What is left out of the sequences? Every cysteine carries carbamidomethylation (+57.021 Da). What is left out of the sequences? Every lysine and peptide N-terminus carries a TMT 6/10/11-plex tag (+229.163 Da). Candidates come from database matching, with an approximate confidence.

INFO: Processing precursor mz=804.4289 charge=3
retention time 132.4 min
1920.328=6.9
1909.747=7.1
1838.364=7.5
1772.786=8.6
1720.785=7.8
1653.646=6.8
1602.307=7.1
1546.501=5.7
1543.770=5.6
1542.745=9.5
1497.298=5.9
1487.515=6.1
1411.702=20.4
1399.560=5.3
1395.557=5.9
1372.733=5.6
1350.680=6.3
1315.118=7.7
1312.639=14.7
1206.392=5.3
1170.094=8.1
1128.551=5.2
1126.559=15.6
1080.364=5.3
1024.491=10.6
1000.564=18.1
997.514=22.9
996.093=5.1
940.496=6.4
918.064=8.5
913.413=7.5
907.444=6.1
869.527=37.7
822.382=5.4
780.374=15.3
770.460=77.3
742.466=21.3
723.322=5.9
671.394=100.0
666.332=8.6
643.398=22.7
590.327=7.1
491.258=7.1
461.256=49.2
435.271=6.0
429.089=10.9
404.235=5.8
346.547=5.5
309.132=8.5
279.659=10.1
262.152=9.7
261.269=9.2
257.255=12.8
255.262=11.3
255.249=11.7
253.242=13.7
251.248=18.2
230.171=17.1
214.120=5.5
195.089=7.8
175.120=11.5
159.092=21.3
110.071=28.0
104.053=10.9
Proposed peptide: SSGPLVVMVWEGHNVVQTSR
Confidence: near certain, 99%
Chemical formula: C103[13C]4H172N29[15N]O31S; Theoretical neutral mass: 2410.2630 Da; Mass error: +0.8 ppm; Share of listed intensity explained: 64%; Backbone bonds with an ion: 14 of 19; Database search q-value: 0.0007; Specificity: one end was not made by the enzyme
Fragment matches:
175.120 → y_1
262.152 → y_2
491.258 → y_4
590.327 → y_5
940.496 → y_8
997.514 → y_9
1126.559 → y_10
1312.639 → y_11
1411.702 → y_12
1542.745 → y_13
404.235 → b_2
461.256 → b_3
671.394 → b_5
770.460 → b_6
869.527 → b_7
1000.564 → b_8
643.398 → a_5
742.466 → a_6
195.089 → internal GH
214.120 → internal NV
309.132 → internal GHN
104.053 → immonium M
110.071 → immonium H
159.092 → immonium W
230.171 → intact tag

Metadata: Species: Cyprinodon variegatus. The peptides come from proteins digested with trypsin. The measurements were made on LTQ Orbitrap Elite.